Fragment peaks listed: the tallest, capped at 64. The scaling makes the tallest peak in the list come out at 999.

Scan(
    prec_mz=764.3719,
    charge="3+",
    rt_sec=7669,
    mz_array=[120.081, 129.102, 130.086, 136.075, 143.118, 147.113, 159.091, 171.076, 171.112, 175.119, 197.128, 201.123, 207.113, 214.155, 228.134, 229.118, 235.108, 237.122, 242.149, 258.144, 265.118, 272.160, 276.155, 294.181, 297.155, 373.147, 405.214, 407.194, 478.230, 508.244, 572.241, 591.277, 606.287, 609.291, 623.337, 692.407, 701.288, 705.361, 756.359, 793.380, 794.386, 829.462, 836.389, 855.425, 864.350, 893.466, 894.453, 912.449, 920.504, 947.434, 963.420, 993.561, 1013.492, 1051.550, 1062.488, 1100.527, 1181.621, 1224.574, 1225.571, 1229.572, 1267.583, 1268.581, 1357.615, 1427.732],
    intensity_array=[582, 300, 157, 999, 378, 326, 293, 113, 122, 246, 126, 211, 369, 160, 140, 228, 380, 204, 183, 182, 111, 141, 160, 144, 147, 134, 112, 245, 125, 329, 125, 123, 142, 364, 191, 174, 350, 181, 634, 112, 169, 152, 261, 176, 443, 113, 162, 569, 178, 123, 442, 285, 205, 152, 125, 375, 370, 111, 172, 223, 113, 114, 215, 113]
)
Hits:
1) TYNLGTGTGYSVLQMVQAMEK 0.90
Theoretical neutral mass: 2290.0974 Da
Share of listed intensity explained: 24%
Bond coverage: 8 of 20
From protein: UDP-glucose 4-epimerase (Gale, Q8R059)
Residues: 265-285
Residues the ladder does not order: T1-Y2, N3-Q14
Ion assignments:
* 136.075 = imm. Y
* 147.113 = y1
* 129.102 = y1-H2O
* 836.389 = y7
* 407.194 = y3
* 237.122 = a2
* 258.144 = y2-H2O
* 705.361 = y6
* 276.155 = y2
* 130.086 = y1-NH3
* 606.287 = y5
* 272.160 = internal LGT
* 478.230 = y4
* 947.434 = y8-NH3
* 265.118 = b2
Likely interfering peptide: WGEAGAEYVVESTGVFTTMEK [z=3] - b3 373.147, y4 508.244, b6 572.241, y5 609.291, b7 701.288, y6 756.359, y7 855.425, b8 864.350, y8 912.449, b9 963.420, y9 1013.492, b10 1062.488, y10 1100.527, y11 1229.572

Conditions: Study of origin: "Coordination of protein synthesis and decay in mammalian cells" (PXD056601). Taxonomy: Mus musculus. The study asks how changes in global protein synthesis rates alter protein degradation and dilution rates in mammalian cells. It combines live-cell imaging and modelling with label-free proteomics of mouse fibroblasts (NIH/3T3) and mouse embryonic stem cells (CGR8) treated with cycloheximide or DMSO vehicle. enzyme=trypsin. Acquired on Orbitrap Exploris 480 with HCD.